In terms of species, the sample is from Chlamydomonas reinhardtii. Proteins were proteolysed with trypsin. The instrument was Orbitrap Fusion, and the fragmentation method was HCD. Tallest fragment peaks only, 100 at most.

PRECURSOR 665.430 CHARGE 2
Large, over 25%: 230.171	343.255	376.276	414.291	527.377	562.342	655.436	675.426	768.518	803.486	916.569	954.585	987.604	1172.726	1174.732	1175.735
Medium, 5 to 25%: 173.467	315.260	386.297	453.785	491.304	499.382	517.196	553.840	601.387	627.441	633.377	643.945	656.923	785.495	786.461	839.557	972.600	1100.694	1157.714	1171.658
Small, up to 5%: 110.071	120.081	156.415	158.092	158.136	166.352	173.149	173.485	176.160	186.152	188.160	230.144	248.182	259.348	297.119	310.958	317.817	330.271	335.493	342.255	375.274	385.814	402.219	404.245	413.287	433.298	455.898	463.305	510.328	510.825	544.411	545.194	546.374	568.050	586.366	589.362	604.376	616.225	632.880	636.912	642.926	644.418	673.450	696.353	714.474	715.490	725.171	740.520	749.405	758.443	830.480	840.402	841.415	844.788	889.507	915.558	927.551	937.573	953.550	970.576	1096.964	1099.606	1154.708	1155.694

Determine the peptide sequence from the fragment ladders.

A precursor at m/z 665.430 with charge 2+ means a neutral mass of 1328.845 Da.

y ladder, read from the C-terminal end, beginning with water plus a proton (19.018):
y1 376.276: +357.258 = K(+229.16)
y2 491.304: +115.028 = D
y3 562.342: +71.038 = A
y4 675.426: +113.084 = L/I
y5 803.486: +128.060 = Q
y6 916.569: +113.083 = L/I
y7 987.604: +71.035 = A
The gap from the last y ion to the whole peptide (MH+) is 342.25, which corresponds to L/I with the terminal +229.16

b ions in order from the N-terminus, measured from a proton (1.007):
b1 343.255: +342.248 = L/I with the terminal +229.16
b2 414.291: +71.036 = A
b3 527.377: +113.086 = L/I
b4 655.436: +128.059 = Q
b5 768.518: +113.082 = L/I
b6 839.557: +71.039 = A
b7 954.585: +115.028 = D
Remainder from the last b ion to MH+ minus water: 357.26 = K(+229.16)

With a calculated mass of 1328.843 Da, [TMT6plex]-LALQLADK[TMT6plex] is the matched peptide. Telling L from I takes more than these masses.

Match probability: 99%
Identified fragments: 230.171 (cleaved tag), 315.260 (a1), 343.255 (b1), 376.276 (y1), 386.297 (a2), 414.291 (b2), 491.304 (y2), 499.382 (a3), 527.377 (b3), 562.342 (y3), 627.441 (a4), 655.436 (b4), 656.923 (precursor-NH3++), 675.426 (y4), 740.520 (a5), 768.518 (b5), 786.461 (y5-NH3), 803.486 (y5), 839.557 (b6), 916.569 (y6), 954.585 (b7), 970.576 (y7-NH3), 987.604 (y7)